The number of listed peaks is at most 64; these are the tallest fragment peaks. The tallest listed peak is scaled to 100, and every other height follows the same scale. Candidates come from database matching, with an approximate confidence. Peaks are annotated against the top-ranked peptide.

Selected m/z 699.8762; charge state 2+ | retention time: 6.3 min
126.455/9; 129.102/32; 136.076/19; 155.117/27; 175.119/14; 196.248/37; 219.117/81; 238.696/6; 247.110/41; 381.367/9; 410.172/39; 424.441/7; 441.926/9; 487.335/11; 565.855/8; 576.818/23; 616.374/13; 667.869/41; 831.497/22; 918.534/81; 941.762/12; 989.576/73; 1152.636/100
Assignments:
* 175.119 = y(1)
* 487.335 = y(4)
* 616.374 = y(5)
* 831.497 = y(7)
* 918.534 = y(8)
* 989.576 = y(9)
* 1152.636 = y(10)
* 576.818 = y(10)++
* 247.110 = b(2)
* 410.172 = b(3)
* 219.117 = a(2)
* 667.869 = prec-CH4SO++
* 136.076 = imm. Y
Candidates:
#1 M(+15.99)VYASSKEALKR (99%)
Calculated mass: 1397.7337 Da
Precursor error: +3.0 ppm
Cleavages seen: 7 of 11
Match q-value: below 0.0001
Taxon: Sordaria macrospora
Residues the ladder does not order: M1-V2, S6-K7, A9-K11

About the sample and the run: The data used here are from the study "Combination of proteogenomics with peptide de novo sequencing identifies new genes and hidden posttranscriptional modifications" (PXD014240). Organism: Sordaria macrospora. Proteogenomics study refining the genome annotation of the model fungus Sordaria macrospora by combining database searches, six-frame translation and de novo peptide sequencing. Wild-type mycelium was grown in different media (BMM, CM, SWG) and for different times (2 to 7 days) to cover developmental and physiological states, including detection of A-to-I RNA editing events. Sample conditions: strain: R19027 (wild type); genotype: wild type; genome: PRJNA391581; material: mycelium; time: 7 days; medium: BMM liquid medium; method: trypsin digestion, pH 8. Protein digestion was performed with trypsin.